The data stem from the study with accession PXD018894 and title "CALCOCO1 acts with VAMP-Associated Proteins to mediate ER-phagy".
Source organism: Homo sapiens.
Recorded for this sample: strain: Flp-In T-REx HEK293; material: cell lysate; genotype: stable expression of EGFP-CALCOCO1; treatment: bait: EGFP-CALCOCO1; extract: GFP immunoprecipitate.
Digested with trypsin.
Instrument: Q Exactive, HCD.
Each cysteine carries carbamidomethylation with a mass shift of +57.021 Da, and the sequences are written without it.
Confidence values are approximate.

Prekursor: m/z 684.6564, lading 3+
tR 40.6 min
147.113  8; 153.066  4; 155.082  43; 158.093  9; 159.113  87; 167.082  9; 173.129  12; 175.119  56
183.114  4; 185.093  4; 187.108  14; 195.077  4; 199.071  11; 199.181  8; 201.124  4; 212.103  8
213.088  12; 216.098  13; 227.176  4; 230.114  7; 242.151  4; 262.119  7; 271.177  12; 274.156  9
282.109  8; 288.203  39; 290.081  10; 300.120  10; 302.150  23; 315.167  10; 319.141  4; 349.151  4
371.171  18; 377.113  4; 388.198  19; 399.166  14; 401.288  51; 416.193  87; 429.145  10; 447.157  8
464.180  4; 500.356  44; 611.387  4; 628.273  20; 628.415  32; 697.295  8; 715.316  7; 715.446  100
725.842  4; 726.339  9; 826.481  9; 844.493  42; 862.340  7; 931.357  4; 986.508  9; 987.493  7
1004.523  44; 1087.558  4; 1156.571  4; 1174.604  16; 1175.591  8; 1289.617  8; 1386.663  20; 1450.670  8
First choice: SVPGFNPDSM[Oxidation]CESQVIIR [high]
PTMs: oxidation on M10
Monoisotopic mass: 2050.9452 Da
Mass error: +1.1 ppm
Intensity explained: 81%
Bond coverage: 10 of 17
Protein: DNA-directed RNA polymerase I subunit RPA1 (POLR1A, O95602)
Position in protein: 723-740
Measured neutral mass: 2050.947 Da
Peak labels: y1 = 175.12, y2 = 288.20, y3 = 401.29, y4 = 500.36, y5 = 628.42, y6 = 715.45, y7 = 844.49, y8 = 1004.52, y12 = 1450.67, y12++ = 725.84, b2 = 187.11, y1-NH3 = 158.09, y2-NH3 = 271.18, y5-NH3 = 611.39, y7-H2O = 826.48, y8-H2O = 986.51, y8-NH3 = 987.49, y9-CH4SO = 1087.56, y11-CH4SO = 1289.62, y12-CH4SO = 1386.66, a2 = 159.11, internal PG = 155.08, internal PD-CO = 185.09, internal II-CO = 199.18, internal NP = 212.10, internal PD = 213.09, internal SQ = 216.10, internal II = 227.18, internal FN = 262.12, internal PDS-H2O = 282.11, internal CE = 290.08, internal PDS = 300.12, internal PGF = 302.15, internal SQV = 315.17, internal GFN = 319.14, internal CES = 377.11, internal PGFN = 416.19, internal PDSM[Oxidation] = 447.16, internal PGFNPD = 628.27